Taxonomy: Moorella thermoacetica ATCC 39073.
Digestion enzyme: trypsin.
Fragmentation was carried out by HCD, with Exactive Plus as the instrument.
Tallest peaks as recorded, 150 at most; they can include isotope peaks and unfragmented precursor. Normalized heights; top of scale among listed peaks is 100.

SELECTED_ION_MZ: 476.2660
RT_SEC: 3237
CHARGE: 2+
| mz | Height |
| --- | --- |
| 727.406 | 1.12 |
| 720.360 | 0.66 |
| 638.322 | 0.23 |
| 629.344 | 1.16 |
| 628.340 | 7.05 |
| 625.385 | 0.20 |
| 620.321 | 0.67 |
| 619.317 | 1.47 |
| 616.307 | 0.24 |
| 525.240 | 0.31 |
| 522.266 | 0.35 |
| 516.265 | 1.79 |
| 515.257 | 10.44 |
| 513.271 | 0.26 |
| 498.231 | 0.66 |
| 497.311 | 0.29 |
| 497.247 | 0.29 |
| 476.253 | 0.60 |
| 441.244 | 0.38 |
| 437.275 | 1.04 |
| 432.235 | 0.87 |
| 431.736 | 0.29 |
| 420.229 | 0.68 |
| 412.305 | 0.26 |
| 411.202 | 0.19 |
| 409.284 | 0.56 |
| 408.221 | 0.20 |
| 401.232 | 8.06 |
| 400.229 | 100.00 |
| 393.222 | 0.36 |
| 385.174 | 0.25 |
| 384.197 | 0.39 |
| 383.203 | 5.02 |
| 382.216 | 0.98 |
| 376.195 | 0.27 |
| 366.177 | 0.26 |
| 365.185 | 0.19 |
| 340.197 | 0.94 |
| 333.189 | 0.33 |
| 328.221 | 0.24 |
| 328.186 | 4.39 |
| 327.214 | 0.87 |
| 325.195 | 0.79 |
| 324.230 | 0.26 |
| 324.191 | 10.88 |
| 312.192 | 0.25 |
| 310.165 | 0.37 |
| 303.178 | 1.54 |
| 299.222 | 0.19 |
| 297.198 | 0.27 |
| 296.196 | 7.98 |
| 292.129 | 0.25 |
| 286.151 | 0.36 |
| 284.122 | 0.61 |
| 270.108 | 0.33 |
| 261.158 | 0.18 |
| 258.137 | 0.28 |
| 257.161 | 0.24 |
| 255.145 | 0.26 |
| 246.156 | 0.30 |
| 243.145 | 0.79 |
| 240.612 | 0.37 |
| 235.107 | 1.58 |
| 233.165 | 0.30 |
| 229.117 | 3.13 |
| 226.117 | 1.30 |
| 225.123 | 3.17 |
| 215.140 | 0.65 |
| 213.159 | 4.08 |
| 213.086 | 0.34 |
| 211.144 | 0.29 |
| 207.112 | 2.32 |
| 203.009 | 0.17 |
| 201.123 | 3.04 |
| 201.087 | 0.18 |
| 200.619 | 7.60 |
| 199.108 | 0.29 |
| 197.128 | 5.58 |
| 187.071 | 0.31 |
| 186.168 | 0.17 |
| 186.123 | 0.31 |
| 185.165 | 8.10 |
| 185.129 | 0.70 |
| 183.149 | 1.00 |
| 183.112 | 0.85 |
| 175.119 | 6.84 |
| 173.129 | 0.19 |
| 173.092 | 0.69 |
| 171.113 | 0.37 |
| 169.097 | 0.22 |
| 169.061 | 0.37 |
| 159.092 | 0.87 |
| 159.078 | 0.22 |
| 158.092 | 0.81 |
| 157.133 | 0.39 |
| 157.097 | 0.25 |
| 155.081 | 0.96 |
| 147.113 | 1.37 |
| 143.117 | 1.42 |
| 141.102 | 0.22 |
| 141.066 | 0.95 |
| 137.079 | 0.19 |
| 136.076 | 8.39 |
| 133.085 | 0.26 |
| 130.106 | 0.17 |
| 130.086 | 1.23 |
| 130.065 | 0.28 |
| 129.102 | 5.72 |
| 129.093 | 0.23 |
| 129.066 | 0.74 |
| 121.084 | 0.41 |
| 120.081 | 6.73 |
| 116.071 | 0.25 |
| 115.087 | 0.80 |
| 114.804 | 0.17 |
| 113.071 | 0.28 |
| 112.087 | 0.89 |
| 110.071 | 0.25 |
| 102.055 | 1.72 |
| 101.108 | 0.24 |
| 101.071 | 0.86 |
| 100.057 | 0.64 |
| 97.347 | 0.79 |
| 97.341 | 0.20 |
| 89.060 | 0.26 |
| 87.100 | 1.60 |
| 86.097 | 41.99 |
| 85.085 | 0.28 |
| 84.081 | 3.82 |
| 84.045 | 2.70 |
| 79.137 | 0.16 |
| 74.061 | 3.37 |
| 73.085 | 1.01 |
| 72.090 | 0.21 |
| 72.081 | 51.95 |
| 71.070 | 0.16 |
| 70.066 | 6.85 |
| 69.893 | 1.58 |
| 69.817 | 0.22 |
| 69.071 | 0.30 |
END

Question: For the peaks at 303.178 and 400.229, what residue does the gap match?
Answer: Spacing 97.051 -> proline (P), residue mass 97.053.

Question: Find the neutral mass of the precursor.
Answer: 950.517 Da, where the mass equals 2 times (m/z − 1.00728).

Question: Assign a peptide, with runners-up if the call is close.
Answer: [-17.0265]-QLVLDPGAR, confident

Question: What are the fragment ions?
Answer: y4 = 400.229 | V immonium = 72.081 | L/I immonium = 86.097 | b3 = 324.191 | y5 = 515.257 | int LV-CO = 185.165 | y4 isotope = 401.232 | a3 = 296.196 | y4²⁺ = 200.619 | y6 = 628.340 | P immonium = 70.066 | y1 = 175.119 | a2 = 197.128 | y4-NH3 = 383.203 | int VLD = 328.186 | int LV = 213.159 | b2 = 225.123 | int LD = 229.117 | int LD-CO = 201.123 | a1 = 84.045 | b2-H2O = 207.112 | y5 isotope = 516.265 | L/I immonium isotope = 87.100 | y3 = 303.178 | int PGA = 226.117 | y6 isotope = 629.344 | y7 = 727.406 | b4 = 437.275 | V immonium isotope = 73.085 | y4-H2O = 382.216 | int PG = 155.081 | R-NH3 immonium = 112.087 | Q immonium = 101.071 | y1-NH3 = 158.092 | b3 isotope = 325.195 | int GA = 129.066 | y5-NH3 = 498.231 | y3-NH3 = 286.151 | int DP = 213.086 | int DPG = 270.108 | y2 = 246.156 | y5-H2O = 497.247 | a3 isotope = 297.198 | int LV-CO isotope = 186.168 | P immonium isotope = 71.070

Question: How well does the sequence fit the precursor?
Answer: Calc. m/z 476.2665, error -1.1 ppm.

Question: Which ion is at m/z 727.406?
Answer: The signal at m/z 727.406 corresponds to y7, namely the last 7 residues (VLDPGAR), charge 1+.

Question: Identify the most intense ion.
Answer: That's y4 at m/z 400.229, in other words the last 4 residues (PGAR), charge 1+.

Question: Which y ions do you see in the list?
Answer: y1, y2, y3, y4, y5, y6 and y7.